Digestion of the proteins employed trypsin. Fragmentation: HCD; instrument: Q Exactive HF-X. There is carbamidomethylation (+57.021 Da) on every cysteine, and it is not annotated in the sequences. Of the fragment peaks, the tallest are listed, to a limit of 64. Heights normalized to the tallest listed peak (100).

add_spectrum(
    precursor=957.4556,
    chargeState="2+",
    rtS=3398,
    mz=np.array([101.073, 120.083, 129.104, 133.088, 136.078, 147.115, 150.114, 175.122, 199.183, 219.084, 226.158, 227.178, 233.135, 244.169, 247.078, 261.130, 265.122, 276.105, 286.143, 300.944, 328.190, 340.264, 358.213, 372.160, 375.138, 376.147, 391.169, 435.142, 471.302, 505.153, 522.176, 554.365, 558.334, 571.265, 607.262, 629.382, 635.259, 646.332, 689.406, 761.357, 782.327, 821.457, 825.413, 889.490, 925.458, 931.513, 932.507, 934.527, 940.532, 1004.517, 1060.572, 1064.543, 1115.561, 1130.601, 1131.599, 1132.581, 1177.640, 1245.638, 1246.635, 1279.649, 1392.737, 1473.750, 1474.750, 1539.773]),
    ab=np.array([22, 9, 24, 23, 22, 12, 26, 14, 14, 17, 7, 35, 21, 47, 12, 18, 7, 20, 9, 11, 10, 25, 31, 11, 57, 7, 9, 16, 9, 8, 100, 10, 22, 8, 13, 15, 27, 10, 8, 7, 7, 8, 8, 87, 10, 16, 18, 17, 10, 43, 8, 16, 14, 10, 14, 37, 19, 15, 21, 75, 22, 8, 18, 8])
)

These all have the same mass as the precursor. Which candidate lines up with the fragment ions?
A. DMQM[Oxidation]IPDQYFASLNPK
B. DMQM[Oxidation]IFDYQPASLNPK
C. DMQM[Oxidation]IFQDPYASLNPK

Candidate C, DMQM[Oxidation]IFQDPYASLNPK. Matched fragment ions of the b and y series: 11 for A, 13 for B and 15 for C.

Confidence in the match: 99%
Explained peaks:
101.073	imm Q
120.083	imm F
129.104	y1-H2O
136.078	imm Y
147.115	y1
219.084	a2
226.158	y2-H2O
233.135	internal-M[Oxidation]I-CO
244.169	y2
247.078	b2
261.130	internal-M[Oxidation]I
276.105	internal-QM[Oxidation]
358.213	y3
375.138	b3
391.169	internal-FQD
471.302	y4
505.153	b4-NH3
522.176	b4
558.334	y5
571.265	b5-CH4SO
607.262	a5
635.259	b5
646.332	internal-PYASLN
782.327	b6
825.413	y14-H2O 2+
889.490	y8
925.458	precursor-CH4SO 2+
1004.517	y9
1115.561	y10-NH3
1132.581	y10
1279.649	y11
1392.737	y12
1539.773	y13
Likely interfering peptide: ILLVDIDAQGNATSGLGVR (2+), giving y1 175.122, b2 227.178, b3 340.264, b5 554.365, y7 689.406, y10 931.513, y12 1130.601, y13 1245.638, y15 1473.750